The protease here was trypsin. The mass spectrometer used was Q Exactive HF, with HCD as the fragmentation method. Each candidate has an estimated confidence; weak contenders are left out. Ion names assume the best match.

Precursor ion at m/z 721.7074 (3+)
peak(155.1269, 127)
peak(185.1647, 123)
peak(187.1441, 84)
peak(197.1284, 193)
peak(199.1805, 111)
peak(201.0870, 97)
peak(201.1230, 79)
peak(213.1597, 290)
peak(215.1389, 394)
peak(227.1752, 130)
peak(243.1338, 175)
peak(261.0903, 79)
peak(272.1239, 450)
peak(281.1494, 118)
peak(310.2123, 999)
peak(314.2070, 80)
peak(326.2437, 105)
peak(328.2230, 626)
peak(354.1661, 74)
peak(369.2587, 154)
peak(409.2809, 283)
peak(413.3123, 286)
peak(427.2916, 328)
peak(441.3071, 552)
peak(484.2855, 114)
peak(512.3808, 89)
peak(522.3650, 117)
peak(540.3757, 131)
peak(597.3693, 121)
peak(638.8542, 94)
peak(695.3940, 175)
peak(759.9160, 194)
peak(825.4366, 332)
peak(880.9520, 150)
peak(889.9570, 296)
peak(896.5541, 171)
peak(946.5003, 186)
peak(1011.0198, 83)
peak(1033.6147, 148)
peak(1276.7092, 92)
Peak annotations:
ion	m/z
y1 +K(+8.01)	155.1269
y3 +TL	369.2587
y4 +D	484.2855
y5 +I	597.3693
y8 +SLV	896.5541
y9 +H	1033.6147
y11 +NE	1276.7092
y11 2+	638.8542
y12 2+ +L	695.3940
y13 2+ +E	759.9160
y14 2+ +M	825.4366
y15 2+ +E	889.9570
y16 2+ +L	946.5003
y17 2+ +E	1011.0198
b3 +AAE	272.1239
y15-H2O 2+	880.9520
LVI internal	326.2437
Best candidate: AAELEMELNEHSLVIDTLK(+8.01) (confident)
Monoisotopic mass: 2162.1020 Da; Precursor mass error: -0.8 ppm; Share of listed intensity explained: 35%; Bonds covered: 13 of 18; Observed mass: 2162.100 Da; Stretches of unproven order: N9-E10, S12-V14, T17-L18